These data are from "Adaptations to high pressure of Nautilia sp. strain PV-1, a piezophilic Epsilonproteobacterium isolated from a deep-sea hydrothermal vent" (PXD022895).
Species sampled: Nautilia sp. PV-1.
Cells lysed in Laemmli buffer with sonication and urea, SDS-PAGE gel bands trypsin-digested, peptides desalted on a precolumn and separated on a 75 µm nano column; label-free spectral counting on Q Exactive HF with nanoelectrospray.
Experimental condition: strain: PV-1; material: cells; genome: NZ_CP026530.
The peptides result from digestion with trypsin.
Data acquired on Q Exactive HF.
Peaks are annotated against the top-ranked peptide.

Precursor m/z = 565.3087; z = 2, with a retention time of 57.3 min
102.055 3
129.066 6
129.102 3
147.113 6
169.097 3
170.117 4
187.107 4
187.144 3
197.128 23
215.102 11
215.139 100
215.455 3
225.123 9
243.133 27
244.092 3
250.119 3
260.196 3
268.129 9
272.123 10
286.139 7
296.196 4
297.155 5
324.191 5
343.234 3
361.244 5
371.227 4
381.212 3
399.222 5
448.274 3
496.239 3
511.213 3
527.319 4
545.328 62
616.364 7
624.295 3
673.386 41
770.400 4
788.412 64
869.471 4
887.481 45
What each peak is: 102.06 = a1; 129.07 = internal GA; 129.10 = y1-18; 147.11 = y1; 169.10 = internal AP; 187.11 = internal VD-28; 215.10 = internal VD; 215.14 = a2; 225.12 = b2-18; 243.13 = b2; 244.09 = internal DGA; 260.20 = y2; 268.13 = internal PST-18; 272.12 = internal VDG; 286.14 = internal PST; 324.19 = b3-18; 343.23 = y3-18; 361.24 = y3; 399.22 = internal PSTI; 448.27 = y4; 496.24 = b5-18; 527.32 = y5-18; 545.33 = y5; 616.36 = y6; 673.39 = y7; 770.40 = y8-18; 788.41 = y8; 869.47 = y9-18; 887.48 = y9
Candidate: EIVDGAPSTIK
ID confidence: secure
Other candidates: -
Chemical formula: C49H84N12O18
Calculated mass: 1128.6027 Da
Cleavages seen: 9 of 10
Protein: Large ribosomal subunit protein bL12 (rplL, B9L7J5)
Residues: 89-99
Observed mass: 1128.603 Da
Order not shown by the fragments: E1-I2